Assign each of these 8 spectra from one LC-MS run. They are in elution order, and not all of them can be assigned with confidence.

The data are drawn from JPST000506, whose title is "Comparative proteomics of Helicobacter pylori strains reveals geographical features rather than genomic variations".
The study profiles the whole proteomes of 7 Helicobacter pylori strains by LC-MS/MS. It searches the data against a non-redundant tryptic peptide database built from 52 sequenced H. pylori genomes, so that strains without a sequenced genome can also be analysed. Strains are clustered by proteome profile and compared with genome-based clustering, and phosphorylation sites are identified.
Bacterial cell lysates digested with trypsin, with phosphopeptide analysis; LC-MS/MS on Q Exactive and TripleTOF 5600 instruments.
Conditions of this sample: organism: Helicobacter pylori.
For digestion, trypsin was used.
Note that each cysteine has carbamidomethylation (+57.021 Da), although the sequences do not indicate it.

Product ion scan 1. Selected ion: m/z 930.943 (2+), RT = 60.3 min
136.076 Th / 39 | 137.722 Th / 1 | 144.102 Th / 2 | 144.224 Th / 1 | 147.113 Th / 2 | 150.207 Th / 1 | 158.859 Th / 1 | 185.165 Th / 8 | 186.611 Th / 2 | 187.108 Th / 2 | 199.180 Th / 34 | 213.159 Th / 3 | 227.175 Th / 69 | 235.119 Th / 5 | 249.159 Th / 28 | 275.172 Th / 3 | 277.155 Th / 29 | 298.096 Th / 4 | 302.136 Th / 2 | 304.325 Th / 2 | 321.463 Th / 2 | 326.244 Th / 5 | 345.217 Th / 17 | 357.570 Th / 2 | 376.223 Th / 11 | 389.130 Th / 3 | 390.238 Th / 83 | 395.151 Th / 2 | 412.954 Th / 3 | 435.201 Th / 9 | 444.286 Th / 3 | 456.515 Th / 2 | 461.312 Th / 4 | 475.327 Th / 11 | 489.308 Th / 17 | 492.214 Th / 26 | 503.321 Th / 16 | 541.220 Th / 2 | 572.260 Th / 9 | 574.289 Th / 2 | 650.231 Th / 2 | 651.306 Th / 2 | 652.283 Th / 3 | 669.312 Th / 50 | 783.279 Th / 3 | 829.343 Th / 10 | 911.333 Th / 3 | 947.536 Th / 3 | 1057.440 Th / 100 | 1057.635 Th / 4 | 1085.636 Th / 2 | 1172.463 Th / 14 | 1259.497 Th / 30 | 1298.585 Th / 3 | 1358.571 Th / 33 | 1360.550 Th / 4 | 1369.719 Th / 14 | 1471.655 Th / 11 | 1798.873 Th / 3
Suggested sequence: ILYIVSDPMCPHCQK
Match confidence: firm
Ion assignments:
y8: 1057.44
b3: 390.24
b2: 227.18
y5: 669.31
immonium Y: 136.08
a2: 199.18
y11: 1358.57
y10: 1259.50
internal-LY: 277.16
internal-LY-CO: 249.16
internal-LYIV: 489.31
b4: 503.32
y9: 1172.46
y12: 1471.66
internal-YIV: 376.22
a4: 475.33
y6: 829.34
y3: 435.20
y4: 572.26
internal-IV-CO: 185.17
internal-PH: 235.12
internal-HC: 298.10
internal-PMC: 389.13
internal-IV: 213.16
y2: 275.17
y5-NH3: 652.28
internal-VS: 187.11
internal-CPH: 395.15
y1: 147.11
internal-VSD: 302.14

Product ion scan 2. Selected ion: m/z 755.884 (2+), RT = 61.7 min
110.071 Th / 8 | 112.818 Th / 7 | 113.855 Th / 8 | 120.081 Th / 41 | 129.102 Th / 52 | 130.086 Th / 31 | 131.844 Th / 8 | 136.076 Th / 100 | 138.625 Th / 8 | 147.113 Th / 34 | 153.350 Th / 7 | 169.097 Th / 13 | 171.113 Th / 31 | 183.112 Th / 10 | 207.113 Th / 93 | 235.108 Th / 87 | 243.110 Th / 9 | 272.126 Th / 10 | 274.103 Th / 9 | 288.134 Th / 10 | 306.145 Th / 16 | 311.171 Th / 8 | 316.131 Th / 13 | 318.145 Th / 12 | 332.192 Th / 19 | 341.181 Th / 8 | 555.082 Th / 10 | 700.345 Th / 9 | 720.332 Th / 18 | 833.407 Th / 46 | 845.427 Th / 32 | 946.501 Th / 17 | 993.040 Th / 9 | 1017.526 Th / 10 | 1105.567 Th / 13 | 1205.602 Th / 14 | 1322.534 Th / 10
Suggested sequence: AYATSALLCVENAK
Match confidence: firm
Ion assignments:
immonium Y: 136.08
a2: 207.11
b2: 235.11
y1-H2O: 129.10
y7: 833.41
y1: 147.11
y1-NH3: 130.09
y3: 332.19
y6: 720.33
y8: 946.50
b3: 306.15
y11: 1205.60
b3-H2O: 288.13
y9: 1017.53

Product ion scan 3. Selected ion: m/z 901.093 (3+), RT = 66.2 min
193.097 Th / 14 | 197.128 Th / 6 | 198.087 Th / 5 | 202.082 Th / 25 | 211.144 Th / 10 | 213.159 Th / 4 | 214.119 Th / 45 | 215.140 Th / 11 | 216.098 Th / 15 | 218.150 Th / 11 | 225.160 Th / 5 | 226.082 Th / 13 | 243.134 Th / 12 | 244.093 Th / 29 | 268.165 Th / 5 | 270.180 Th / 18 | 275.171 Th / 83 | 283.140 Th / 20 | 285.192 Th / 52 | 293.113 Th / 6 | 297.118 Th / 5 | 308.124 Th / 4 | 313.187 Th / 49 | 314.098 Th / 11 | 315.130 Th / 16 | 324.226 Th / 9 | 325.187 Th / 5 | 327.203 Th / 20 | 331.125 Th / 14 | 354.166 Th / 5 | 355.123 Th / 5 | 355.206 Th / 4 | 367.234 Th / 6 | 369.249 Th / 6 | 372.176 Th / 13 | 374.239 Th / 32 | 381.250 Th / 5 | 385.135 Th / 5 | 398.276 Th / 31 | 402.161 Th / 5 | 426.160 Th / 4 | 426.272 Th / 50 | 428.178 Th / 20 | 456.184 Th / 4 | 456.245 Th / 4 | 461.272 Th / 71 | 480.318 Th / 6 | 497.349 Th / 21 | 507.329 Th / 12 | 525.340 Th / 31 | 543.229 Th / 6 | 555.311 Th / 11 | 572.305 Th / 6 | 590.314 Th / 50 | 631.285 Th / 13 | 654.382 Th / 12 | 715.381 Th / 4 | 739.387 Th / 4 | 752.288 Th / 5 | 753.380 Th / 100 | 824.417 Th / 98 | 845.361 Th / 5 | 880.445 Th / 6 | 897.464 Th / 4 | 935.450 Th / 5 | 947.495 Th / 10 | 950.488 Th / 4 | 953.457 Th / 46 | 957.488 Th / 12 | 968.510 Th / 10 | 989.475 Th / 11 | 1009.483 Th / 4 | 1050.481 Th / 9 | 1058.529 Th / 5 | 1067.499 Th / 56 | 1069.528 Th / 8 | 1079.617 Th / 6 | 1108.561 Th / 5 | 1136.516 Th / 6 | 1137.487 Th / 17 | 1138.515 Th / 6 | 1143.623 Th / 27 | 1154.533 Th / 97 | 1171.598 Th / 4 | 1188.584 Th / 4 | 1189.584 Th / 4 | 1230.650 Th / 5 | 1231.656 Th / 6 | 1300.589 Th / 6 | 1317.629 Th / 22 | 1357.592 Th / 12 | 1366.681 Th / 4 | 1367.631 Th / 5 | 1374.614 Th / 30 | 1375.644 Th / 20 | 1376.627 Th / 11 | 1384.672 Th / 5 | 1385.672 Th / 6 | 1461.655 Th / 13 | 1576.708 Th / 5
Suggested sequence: GVEVLVENSAGANSGYSNEAYESVGAK
Match confidence: firm
Ion assignments:
y7: 753.38
y8: 824.42
y11: 1154.53
y3: 275.17
y5: 461.27
y10: 1067.50
y6: 590.31
y9: 953.46
y4: 374.24
y13: 1374.61
internal-EN: 244.09
internal-NS: 202.08
internal-NEA: 315.13
internal-SAG: 216.10
internal-ENS: 331.13
internal-EN-H2O: 226.08
y14: 1461.66
y13-NH3: 1357.59
y2: 218.15
y10-NH3: 1050.48
y6-H2O: 572.31
y11-H2O: 1136.52
b15 iso1: 1385.67
internal-YE: 293.11
b12-H2O: 1108.56
internal-ENSA: 402.16
b15-NH3: 1367.63
y9-H2O: 935.45
internal-NEA-H2O: 297.12
b15: 1384.67
internal-SAG-H2O: 198.09
internal-SGY: 308.12
internal-VL: 213.16
internal-LVEN: 456.25

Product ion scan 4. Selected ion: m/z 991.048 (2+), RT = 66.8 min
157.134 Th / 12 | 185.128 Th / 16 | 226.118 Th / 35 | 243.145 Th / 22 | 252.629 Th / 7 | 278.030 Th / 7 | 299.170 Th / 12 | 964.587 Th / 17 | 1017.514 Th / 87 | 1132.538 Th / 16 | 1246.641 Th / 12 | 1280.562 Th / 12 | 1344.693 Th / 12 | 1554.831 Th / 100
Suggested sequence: ALNKPIVLDPVGCSASALR
Match confidence: good
Ion assignments:
y15: 1554.83
y10: 1017.51
internal-NK: 243.15
b9: 964.59
y11: 1132.54
b2: 185.13
b3: 299.17
a2: 157.13
y13: 1344.69

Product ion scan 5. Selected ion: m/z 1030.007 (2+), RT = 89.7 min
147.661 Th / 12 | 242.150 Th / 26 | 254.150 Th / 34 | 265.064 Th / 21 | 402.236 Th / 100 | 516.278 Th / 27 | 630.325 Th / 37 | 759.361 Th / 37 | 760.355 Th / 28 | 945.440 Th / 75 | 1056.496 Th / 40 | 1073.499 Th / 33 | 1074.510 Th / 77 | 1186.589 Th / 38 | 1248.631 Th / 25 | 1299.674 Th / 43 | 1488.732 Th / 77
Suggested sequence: GTIQDSSALIQWENNPSAK
Match confidence: good
Ion assignments:
y4: 402.24
y8: 945.44
y11: 1299.67
y10: 1186.59
y6: 630.33
y7: 759.36
b3-H2O: 254.15
y9: 1073.50
b8: 760.36
y5: 516.28
internal-IQ: 242.15

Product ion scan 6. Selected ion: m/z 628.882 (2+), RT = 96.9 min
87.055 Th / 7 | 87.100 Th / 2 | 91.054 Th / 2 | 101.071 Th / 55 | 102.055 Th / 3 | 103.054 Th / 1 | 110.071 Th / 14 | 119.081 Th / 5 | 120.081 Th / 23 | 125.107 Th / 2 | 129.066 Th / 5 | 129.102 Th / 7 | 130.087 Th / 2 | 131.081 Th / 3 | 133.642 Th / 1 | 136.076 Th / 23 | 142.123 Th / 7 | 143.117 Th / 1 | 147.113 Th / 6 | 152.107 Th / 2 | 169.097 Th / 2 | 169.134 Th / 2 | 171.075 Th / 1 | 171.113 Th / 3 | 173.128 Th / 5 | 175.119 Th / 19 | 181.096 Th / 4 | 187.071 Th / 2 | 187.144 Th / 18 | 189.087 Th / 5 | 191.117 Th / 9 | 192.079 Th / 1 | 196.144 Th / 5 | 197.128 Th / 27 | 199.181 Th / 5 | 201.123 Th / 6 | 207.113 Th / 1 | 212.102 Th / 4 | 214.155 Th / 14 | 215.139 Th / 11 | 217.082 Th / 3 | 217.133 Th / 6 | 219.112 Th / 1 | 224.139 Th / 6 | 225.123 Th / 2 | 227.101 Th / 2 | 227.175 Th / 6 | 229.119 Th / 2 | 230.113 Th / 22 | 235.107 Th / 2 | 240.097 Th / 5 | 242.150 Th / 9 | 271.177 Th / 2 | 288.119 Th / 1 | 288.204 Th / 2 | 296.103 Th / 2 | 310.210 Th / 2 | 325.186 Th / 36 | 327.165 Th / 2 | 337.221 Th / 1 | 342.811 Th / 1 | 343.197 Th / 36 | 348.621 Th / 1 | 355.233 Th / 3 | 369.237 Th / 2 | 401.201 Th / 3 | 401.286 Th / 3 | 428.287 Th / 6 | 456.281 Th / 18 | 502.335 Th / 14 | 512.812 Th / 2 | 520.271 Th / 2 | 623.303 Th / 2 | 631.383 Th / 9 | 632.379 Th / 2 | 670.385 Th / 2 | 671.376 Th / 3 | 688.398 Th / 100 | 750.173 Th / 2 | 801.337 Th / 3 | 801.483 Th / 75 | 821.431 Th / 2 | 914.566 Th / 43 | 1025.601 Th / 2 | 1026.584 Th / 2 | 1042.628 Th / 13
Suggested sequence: LTQLIGETLIR
Match confidence: fair
Other possibilities: LTQLIGETLLR [speculative]
Ion assignments for the first candidate:
y6: 688.40
y7: 801.48
immonium Q: 101.07
y8: 914.57
b3: 343.20
b3-H2O: 325.19
b2-H2O: 197.13
internal-TQ: 230.11
y1: 175.12
b4: 456.28
a2: 187.14
internal-QL-CO: 214.16
y4: 502.34
y9: 1042.63
b2: 215.14
internal-QL: 242.15
y5: 631.38
internal-LI: 227.18
a4: 428.29
internal-LI-CO: 199.18
internal-TQ-H2O: 212.10
immonium E: 102.06
internal-IGET: 401.20
internal-QLI: 355.23
internal-IG: 171.11
y6-NH3: 671.38
y3: 401.29
y2-NH3: 271.18
y9-NH3: 1025.60
y9-H2O 2+: 512.81
y6-H2O: 670.39
y2: 288.20
internal-GE: 187.07
internal-GET: 288.12
internal-IG-CO: 143.12

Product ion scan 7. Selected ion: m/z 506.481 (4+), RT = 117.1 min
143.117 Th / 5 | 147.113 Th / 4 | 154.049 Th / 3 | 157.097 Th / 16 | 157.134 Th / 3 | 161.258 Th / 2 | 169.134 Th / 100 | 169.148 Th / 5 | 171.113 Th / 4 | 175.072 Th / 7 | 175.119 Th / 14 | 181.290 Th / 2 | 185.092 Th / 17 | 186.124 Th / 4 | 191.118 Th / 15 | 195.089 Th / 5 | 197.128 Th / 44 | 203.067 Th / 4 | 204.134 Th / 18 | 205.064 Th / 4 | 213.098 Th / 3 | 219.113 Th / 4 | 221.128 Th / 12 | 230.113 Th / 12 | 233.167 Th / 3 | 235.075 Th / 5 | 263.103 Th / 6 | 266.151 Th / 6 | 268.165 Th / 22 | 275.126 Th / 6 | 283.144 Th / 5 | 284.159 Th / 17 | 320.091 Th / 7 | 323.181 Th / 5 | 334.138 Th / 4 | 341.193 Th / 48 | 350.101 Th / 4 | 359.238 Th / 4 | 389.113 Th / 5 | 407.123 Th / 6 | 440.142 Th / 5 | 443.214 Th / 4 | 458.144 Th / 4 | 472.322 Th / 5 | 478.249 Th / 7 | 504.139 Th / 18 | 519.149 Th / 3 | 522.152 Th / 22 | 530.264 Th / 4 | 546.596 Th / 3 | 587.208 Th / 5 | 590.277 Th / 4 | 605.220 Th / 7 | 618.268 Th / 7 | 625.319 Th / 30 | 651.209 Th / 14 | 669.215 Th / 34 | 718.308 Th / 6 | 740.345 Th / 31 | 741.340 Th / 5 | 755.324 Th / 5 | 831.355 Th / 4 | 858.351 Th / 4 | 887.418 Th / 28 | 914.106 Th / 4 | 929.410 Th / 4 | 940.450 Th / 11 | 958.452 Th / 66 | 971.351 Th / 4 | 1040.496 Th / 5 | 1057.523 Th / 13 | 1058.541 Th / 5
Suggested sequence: DSM[Oxidation]GDFLSPVAFDFHHGK
Match confidence: firm
Ion assignments:
internal-PV-CO: 169.13
y8: 958.45
y3: 341.19
internal-PV: 197.13
b6: 669.22
y6: 740.35
y5: 625.32
y7: 887.42
internal-PVA: 268.17
b5: 522.15
b5-H2O: 504.14
y2: 204.13
internal-SP: 185.09
internal-SPV: 284.16
internal-SP-CO: 157.10
internal-AF-CO: 191.12
b6-H2O: 651.21
y9: 1057.52
y8-H2O: 940.45
internal-M[Oxidation]GD: 320.09
a2: 175.07
y4: 478.25
b6-CH4SO: 605.22
b4: 407.12
internal-DF: 263.10
b7-CH4SO: 718.31
internal-SPV-H2O: 266.15
internal-HH: 275.13
y9-NH3: 1040.50
internal-VA-CO: 143.12
internal-HG: 195.09
y3-H2O: 323.18
b4-H2O: 389.11
internal-SM[Oxidation]: 235.08
internal-AFD: 334.14
b3: 350.10
internal-M[Oxidation]G: 205.06
internal-AF: 219.11
internal-VA: 171.11
b2: 203.07
y2-H2O: 186.12
y1: 147.11
internal-PVAFD: 530.26

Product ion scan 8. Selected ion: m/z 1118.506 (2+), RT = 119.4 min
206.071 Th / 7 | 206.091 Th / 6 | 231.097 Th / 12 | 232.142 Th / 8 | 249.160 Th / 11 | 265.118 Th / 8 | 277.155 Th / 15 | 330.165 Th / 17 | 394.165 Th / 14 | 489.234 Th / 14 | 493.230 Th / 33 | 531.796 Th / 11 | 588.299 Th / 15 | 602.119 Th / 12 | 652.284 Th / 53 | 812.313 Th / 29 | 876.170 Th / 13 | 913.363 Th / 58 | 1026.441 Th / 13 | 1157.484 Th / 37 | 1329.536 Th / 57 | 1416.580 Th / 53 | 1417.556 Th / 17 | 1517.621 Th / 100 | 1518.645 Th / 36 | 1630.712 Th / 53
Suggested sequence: IYTEVLTSGDMITCPYCGR
Match confidence: firm
Ion assignments:
y13: 1517.62
y7: 913.36
y11: 1329.54
y14: 1630.71
y12: 1416.58
y5: 652.28
y9: 1157.48
internal-YTEV: 493.23
y6: 812.31
internal-TEV: 330.17
b2: 277.16
b5-H2O: 588.30
b4-H2O: 489.23
y8: 1026.44
internal-TE: 231.10
a2: 249.16
y2: 232.14
internal-YT: 265.12